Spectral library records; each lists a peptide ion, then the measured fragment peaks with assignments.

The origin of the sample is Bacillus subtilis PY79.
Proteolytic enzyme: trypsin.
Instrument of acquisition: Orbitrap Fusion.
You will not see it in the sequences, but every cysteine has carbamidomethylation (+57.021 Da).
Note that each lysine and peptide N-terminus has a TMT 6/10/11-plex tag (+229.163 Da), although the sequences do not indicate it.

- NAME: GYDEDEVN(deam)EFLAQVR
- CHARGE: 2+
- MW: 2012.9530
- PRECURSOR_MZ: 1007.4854
mass abundance Ion
101.071 4.1 imm Q
102.056 2.3 imm E
110.071 3.4
120.081 4.0 imm F
136.076 4.8 imm Y
143.118 3.3
158.093 3.2 y1-NH3
171.113 2.2
173.056 3.7
175.119 10.2 y1
176.160 3.3
183.113 3.0
188.160 4.0
200.140 2.6
214.119 9.8
217.083 2.2
230.171 28.1 cleaved tag
231.146 3.2
242.114 2.2
242.150 4.8
245.077 4.6
257.162 2.6 y2-NH3
259.271 100.0
270.109 4.1
286.141 3.8
287.193 4.9 b1
298.140 2.1
299.172 3.6 int AQV
342.178 7.2
369.178 2.4
371.240 3.2
376.152 2.3
376.277 19.5
399.199 2.2
422.262 3.6 a2
441.247 2.1
450.256 2.7 b2
463.308 3.1
489.361 21.9
565.284 14.1 b3
586.371 2.1 y5
604.389 5.5
675.426 6.0
694.327 2.8 b4
733.438 5.3 y6
809.354 16.8 b5
862.481 26.2 y7
888.464 2.9
901.521 6.3
904.495 2.5
910.405 4.2 a6
938.397 14.4 b6
944.499 2.3
958.543 4.7
961.487 2.2
977.508 10.1 y8
1027.565 2.2
1037.466 4.8 b7
1045.575 4.7
1110.602 6.7
1128.613 3.5
1152.492 5.8 b8
1206.621 3.2
1281.536 3.2 b9
//
Confidence: 99%

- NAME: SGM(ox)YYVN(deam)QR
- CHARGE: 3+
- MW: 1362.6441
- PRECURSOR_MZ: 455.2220
mass abundance Ion
110.071 14.4
116.071 2.2
119.049 5.3
120.081 8.9
136.076 100.0 imm Y
158.092 3.5 y1-NH3
175.119 14.6 y1
176.160 3.4
181.097 4.6
185.056 9.2
195.088 3.0
205.097 2.5
209.092 3.9
225.098 2.3
230.081 2.9
230.170 26.0 cleaved tag
235.144 2.7
244.093 3.6 int N(deam)Q
248.181 8.2
259.262 25.2
259.274 24.5
268.141 3.5
269.125 3.6
285.167 4.6 y2-H2O
286.151 12.5 y2-NH3
299.099 2.8
299.139 3.4
303.178 82.9 y2
317.202 7.0 b1
346.229 4.9 a2
359.213 3.5
374.224 56.9 b2
376.276 24.8
384.245 2.3
386.260 2.5
401.179 4.3 y3-NH3
418.205 14.3 y3
426.266 6.0
429.267 28.1
433.298 4.0
447.314 2.7
457.261 27.3 b3-CH4SO
463.309 15.1
472.298 3.6
477.324 5.3
500.247 2.4 y4-NH3
503.188 2.3
517.274 21.7 y4
521.260 64.7 b3
575.399 2.0
577.407 3.0
586.341 6.4
592.331 54.6
611.380 2.5
620.326 12.1 b4-CH4SO
639.342 4.6
656.329 21.0 a4
680.338 7.4 y5
684.324 18.9 b4
751.378 3.4
755.394 12.3
819.393 2.7
843.400 2.0 y6
909.506 6.9
//
Confidence: 99%